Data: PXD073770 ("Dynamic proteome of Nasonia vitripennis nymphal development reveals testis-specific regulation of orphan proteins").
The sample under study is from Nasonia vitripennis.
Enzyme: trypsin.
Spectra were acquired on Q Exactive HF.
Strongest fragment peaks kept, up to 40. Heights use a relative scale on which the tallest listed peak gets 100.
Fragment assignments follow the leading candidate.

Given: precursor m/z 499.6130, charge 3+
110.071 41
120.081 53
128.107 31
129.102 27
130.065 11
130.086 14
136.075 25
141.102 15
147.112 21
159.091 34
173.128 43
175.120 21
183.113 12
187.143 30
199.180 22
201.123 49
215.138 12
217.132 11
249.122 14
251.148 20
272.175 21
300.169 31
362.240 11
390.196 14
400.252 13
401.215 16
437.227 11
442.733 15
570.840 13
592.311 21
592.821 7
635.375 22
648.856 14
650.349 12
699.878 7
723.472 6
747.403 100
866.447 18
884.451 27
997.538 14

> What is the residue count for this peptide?
12 amino acid residues.

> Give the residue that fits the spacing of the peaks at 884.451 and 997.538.
The gap amounts to 113.087; the matching residue is leucine or isoleucine (L/I) at residue mass 113.084.

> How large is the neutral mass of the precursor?
Subtract 1.00728 from the m/z and multiply the result by 3: 1495.817 Da.

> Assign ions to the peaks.
147.112 -> y1 +K; 390.196 -> y3 +NE; 650.349 -> y5 +FI; 747.403 -> y6 +P; 884.451 -> y7 +H; 442.733 -> y7^2+; 997.538 -> y8 +I; 592.311 -> y9^2+ +W; 648.856 -> y10^2+ +L; 201.123 -> b2 +VT; 129.102 -> y1-H2O; 130.086 -> y1-NH3; 866.447 -> y7-H2O; 183.113 -> b2-H2O; 173.128 -> a2; 187.143 -> internal TL-CO; 215.138 -> internal TL; 251.148 -> internal IH; 272.175 -> internal LW-CO; 300.169 -> internal LW; 401.215 -> internal TLW; 437.227 -> internal WIH; 110.071 -> H immonium; 120.081 -> F immonium; 159.091 -> W immonium

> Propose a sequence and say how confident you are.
{"VTLWIHPFINEK": "99%"}

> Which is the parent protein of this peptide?
Uncharacterized protein (100123820, A0A7M7G8W7), residues 323 to 334.